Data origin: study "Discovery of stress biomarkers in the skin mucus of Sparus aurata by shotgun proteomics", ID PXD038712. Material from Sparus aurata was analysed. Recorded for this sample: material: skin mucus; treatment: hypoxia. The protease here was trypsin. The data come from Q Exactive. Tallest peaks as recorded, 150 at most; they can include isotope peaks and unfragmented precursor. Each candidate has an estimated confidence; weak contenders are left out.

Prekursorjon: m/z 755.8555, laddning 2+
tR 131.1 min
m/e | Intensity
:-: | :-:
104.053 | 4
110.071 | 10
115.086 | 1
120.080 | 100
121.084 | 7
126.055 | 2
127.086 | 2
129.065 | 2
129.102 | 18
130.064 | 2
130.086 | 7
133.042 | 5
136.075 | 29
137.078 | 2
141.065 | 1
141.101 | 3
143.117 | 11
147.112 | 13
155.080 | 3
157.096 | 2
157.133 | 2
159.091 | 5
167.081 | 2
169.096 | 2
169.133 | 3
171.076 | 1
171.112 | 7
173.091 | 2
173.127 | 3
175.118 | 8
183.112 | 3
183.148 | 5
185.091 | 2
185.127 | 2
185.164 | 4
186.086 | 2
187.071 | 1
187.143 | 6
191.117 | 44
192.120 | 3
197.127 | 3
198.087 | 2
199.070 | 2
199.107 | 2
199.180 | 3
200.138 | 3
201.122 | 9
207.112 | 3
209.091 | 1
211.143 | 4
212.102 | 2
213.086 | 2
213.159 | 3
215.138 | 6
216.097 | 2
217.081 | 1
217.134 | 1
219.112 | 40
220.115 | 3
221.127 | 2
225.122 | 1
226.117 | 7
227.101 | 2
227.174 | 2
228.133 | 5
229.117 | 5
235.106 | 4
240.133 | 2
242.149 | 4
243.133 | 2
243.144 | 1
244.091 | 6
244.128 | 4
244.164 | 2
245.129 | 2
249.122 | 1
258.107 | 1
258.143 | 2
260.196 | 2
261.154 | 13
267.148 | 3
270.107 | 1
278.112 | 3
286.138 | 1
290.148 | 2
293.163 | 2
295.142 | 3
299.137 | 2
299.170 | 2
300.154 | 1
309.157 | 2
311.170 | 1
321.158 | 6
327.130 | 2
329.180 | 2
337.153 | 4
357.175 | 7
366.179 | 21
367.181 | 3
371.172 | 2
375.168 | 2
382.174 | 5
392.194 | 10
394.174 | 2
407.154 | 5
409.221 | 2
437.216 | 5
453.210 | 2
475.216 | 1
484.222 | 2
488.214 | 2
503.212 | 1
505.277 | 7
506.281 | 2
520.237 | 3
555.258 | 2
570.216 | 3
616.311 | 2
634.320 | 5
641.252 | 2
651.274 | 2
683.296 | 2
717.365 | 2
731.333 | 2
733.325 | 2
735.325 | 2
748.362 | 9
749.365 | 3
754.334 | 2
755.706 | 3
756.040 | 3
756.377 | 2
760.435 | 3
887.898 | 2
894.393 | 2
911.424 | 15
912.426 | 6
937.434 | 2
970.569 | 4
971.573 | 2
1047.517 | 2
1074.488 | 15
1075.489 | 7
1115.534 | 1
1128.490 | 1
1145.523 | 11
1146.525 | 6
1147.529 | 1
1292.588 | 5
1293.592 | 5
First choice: AFFAYYNELMNK - very strong, 99%
Modified residues: none
Chemical formula: C72H99N15O19S
Theoretical neutral mass: 1509.6962 Da
Mass error: +0.1 ppm
Share of listed intensity explained: 67%
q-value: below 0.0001
Order not shown by the fragments: A1-F2
Peak assignments: imm(F) at 120.080; a2+ at 191.117; b2+ at 219.112; imm(Y) at 136.075; b3+ at 366.179; y1-H2O+ at 129.102; y7+ at 911.424; y8+ at 1074.488; y1+ at 147.112; y2+ at 261.154; y9+ at 1145.523; y3+ at 392.194; y6+ at 748.362; y8+ M+1 at 1075.489; y4+ at 505.277; y1-NH3+ at 130.086; imm(F) M+1 at 121.084; internal NEL at 357.175; y9+ M+1 at 1146.525; y7+ M+1 at 912.426; internal NE at 244.091; internal EL-CO at 215.138; b4+ at 437.216; y10+ at 1292.588; internal YNE at 407.154; y10+ M+1 at 1293.592; internal FAY at 382.174; y5+ at 634.320; imm(M) at 104.053; y2-NH3+ at 244.128; internal AY at 235.106; b2+ M+1 at 220.115; internal YNEL at 520.237; b3+ M+1 at 367.181; internal AY-CO at 207.112; internal YN at 278.112; a2+ M+1 at 192.120; internal FF-CO at 267.148; internal YYNE at 570.216; internal FF at 295.142; y6+ M+1 at 749.365; internal EL at 243.133; internal NE-CO at 216.097; internal YY-CO at 299.137; imm(Y) M+1 at 137.078; y4+ M+1 at 506.281; y3-NH3+ at 375.168; y5-H2O+ at 616.311; internal LM at 245.129; internal YY at 327.130; internal NELM at 488.214; a4+ at 409.221; y7-NH3+ at 894.393; y6-NH3+ at 731.333; internal LM-CO at 217.134; y2-H2O+ at 243.144; internal EL-H2O at 225.122; y9-NH3+ at 1128.490; y9+ M+2 at 1147.529